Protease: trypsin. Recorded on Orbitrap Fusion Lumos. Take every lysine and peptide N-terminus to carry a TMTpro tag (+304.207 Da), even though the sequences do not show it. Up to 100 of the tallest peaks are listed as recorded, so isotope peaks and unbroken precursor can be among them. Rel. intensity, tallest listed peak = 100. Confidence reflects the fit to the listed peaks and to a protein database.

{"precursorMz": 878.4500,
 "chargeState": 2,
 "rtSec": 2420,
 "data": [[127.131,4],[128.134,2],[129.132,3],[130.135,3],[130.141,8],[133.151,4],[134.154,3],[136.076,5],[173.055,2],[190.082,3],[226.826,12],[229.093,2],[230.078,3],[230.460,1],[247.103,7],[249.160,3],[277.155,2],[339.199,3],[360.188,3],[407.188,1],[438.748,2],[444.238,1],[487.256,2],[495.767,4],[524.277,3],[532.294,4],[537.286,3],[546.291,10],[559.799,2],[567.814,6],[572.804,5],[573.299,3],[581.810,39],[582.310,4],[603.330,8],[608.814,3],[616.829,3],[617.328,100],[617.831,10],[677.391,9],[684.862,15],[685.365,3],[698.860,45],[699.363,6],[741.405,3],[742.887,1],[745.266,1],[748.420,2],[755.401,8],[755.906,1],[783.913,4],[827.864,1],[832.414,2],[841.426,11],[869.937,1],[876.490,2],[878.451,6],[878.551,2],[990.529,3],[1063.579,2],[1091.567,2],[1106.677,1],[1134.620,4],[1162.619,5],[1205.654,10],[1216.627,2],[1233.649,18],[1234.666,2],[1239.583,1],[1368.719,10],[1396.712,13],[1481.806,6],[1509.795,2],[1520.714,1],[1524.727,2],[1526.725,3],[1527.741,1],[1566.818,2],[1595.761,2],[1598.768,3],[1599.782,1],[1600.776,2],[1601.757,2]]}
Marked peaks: reporter ion 127.131 | reporter ion 128.134 | reporter ion 129.132 | reporter ion 130.135 | reporter ion 130.141 | reporter ion 133.151 | reporter ion 134.154 | Y immonium 136.076 | y2-NH3 173.055 | y2 190.082 | y3-H2O 229.093 | y3-NH3 230.078 | y3 247.103 | internal YI-CO 249.160 | internal YI 277.155 | y4 360.188 | b7-H2O^2 537.286 | b7^2 546.291 | b8-H2O^2 572.804 | b8-NH3^2 573.299 | b8^2 581.810 | b8^2 M+1 582.310 | b9-NH3^2 608.814 | b9^2 617.328 | b9^2 M+1 617.831 | b3 677.391 | b10^2 698.860 | b10^2 M+1 699.363 | b4 748.420 | b11^2 755.401 | b11^2 M+1 755.906 | b12^2 783.913 | b13-NH3^2 832.414 | prec-NH3^2 869.937 | b5 876.490 | prec^2 878.451 | b6 990.529 | a7 1063.579 | b7 1091.567 | a8 1134.620 | b8 1162.619 | a9 1205.654 | b9-NH3 1216.627 | b9 1233.649 | a10 1368.719 | b10 1396.712 | a11 1481.806 | b11 1509.795 | b12 1566.818
Ranked matches:
1. RTDAQNTAAYIGNG - near certain, 99%
Calculated mass: 1754.8872 Da; Precursor error: -1.0 ppm; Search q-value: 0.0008; Neutral mass: 1754.885 Da; Cleavage: one end was not made by the enzyme